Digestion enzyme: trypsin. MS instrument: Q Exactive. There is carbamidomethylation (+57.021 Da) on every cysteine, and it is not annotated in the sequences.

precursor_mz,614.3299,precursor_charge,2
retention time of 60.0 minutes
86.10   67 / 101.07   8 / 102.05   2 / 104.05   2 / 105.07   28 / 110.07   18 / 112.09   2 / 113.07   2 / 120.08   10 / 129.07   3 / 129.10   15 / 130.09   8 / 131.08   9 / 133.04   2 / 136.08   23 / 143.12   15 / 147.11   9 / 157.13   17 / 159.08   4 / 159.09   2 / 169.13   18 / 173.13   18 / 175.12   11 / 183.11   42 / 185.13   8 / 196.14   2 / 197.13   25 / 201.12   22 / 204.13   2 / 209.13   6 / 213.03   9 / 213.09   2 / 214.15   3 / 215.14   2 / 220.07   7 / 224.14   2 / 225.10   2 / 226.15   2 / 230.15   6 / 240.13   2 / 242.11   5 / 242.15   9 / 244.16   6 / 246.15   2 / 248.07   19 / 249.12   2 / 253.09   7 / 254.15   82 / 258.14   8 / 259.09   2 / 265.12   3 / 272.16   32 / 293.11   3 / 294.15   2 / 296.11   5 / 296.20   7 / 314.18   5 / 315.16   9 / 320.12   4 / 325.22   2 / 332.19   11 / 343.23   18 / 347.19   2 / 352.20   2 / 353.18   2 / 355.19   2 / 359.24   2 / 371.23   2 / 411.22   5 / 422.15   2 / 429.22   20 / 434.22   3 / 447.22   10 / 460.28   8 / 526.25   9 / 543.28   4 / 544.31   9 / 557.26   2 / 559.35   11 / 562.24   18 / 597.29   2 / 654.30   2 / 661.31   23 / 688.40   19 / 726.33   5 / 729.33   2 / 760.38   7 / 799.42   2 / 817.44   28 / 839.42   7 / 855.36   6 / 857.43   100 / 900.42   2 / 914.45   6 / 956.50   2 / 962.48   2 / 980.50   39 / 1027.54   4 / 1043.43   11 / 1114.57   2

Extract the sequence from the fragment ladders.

The precursor is at m/z 614.3299, its charge is 2+, and its neutral mass is 1226.645 Da.

We read the y series from the C-terminus, starting from water plus a proton (19.018):
y1 147.11: +128.09 = K
y2 204.13: +57.02 = G
y3 332.19: +128.06 = Q
y4 447.22: +115.03 = D
y5 562.24: +115.02 = D
y6 661.31: +99.07 = V
y7 760.38: +99.07 = V
y8 857.43: +97.05 = P
y9 956.50: +99.07 = V
y10 1027.54: +71.04 = A
y11 1114.57: +87.03 = S
Delta mass, final y ion to intact peptide (MH+): 113.08 = L/I

We read the b series from the N-terminus, starting from a proton (1.007):
b2 201.12: +200.11 = a mass that would fit L/I + S, or T + V
b3 272.16: +71.04 = A
b4 371.23: +99.07 = V

Matched peptide: ISAVPVVDDQGK. Calculated mass: 1226.651 Da. These steps cannot tell L from I.

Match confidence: 99%
Matched peaks:
- imm L/I, 86.10
- imm Q, 101.07
- y1-H2O, 129.10
- y1-NH3, 130.09
- internal-SA-CO, 131.08
- y1, 147.11
- internal-SA, 159.08
- internal-VP-CO, 169.13
- a2, 173.13
- b2-H2O, 183.11
- internal-VP, 197.13
- b2, 201.12
- y2, 204.13
- internal-SAV-H2O, 240.13
- a3, 244.16
- b3-H2O, 254.15
- internal-SAV, 258.14
- b3, 272.16
- internal-VPV, 296.20
- y3-H2O, 314.18
- y3-NH3, 315.16
- y3, 332.19
- a4, 343.23
- internal-SAVP, 355.19
- b4, 371.23
- internal-PVVD, 411.22
- y8^2+, 429.22
- y4, 447.22
- internal-PVVDD, 526.25
- y5, 562.24
- y6, 661.31
- y7, 760.38
- y8-H2O, 839.42
- y8, 857.43
- y9, 956.50
- y10, 1027.54
- y11, 1114.57
Probably co-isolated: SCYEEVTLAR/2 at m/z 614.29, with y1 175.12, y2 246.15, b2 248.07, y3 359.24, y4 460.28, y5 559.35, y6 688.40, y7 817.44, y8 980.50